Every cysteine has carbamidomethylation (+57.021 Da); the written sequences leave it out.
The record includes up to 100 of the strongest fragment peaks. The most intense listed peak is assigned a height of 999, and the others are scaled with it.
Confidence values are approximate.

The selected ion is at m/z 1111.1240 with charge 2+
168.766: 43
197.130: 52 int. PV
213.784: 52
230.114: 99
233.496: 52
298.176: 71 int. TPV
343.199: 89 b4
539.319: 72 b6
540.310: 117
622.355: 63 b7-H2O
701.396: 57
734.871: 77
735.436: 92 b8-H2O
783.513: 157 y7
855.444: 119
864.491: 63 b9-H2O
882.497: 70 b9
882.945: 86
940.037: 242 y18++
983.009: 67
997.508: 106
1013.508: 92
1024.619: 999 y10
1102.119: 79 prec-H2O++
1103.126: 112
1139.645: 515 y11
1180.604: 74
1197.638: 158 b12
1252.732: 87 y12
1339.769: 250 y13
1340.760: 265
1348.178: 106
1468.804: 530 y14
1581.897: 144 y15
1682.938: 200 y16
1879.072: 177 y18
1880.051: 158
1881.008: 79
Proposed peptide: ALGTPVTIESIDPGSPISVVIR
ID confidence: high
Modified residues: none
Intensity explained: 70%
Backbone bonds with an ion: 9 of 21
Protein's organism: Ferrimicrobium acidiphilum
Observed mass: 2220.233 Da
Residues whose order the peaks leave open: A1-T4, P5-V6, P13-S15, P16-R22

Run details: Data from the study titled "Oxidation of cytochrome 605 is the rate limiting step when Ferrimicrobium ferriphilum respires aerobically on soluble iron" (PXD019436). Organism of origin: Ferrimicrobium acidiphilum DSM 19497. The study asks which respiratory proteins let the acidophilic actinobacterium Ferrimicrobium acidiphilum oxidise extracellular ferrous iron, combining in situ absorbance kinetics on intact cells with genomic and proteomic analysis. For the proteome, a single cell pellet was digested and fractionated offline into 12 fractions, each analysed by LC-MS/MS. Sample conditions: strain: DSM 19497; material: cells. Protease for the digest: trypsin. Precursors were fragmented using HCD; instrument: Orbitrap Fusion.